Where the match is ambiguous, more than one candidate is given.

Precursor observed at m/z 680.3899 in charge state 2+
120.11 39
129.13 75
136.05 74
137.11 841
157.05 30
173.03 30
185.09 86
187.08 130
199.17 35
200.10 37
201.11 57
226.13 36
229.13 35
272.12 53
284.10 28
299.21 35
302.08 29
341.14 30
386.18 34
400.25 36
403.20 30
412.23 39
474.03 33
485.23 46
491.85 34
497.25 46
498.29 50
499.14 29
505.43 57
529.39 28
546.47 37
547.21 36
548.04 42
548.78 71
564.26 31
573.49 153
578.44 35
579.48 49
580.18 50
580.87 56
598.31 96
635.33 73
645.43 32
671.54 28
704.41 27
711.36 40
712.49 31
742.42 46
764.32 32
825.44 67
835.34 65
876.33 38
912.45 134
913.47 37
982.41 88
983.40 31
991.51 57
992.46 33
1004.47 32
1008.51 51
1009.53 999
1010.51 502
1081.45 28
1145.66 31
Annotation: 1009.53 is y9, 1010.51 is y9 13C, 573.49 is y10(2+), 912.45 is y8, 187.08 is a2, 598.31 is y5, 185.09 is y1, 825.44 is y7, 991.51 is y9-H2O, 272.12 is y2, 485.23 is y4, 711.36 is y6, 913.47 is y8 13C, 386.18 is y3, 1145.66 is y10
Sequence: DVK[Label:13C(6)15N(2)]PSNILVNSR[Label:13C(6)15N(4)]
P(correct): 0.99
Monoisotopic mass: 1358.7637 Da
Matched intensity: 46%
Bonds covered: 10 of 11
Stretches of unproven order: D1-V2

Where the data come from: The sample was sourced from Homo sapiens. The mass spectrometer used for acquisition was Orbitrap Fusion. The fragment scans are low resolution (about ±0.5 m/z).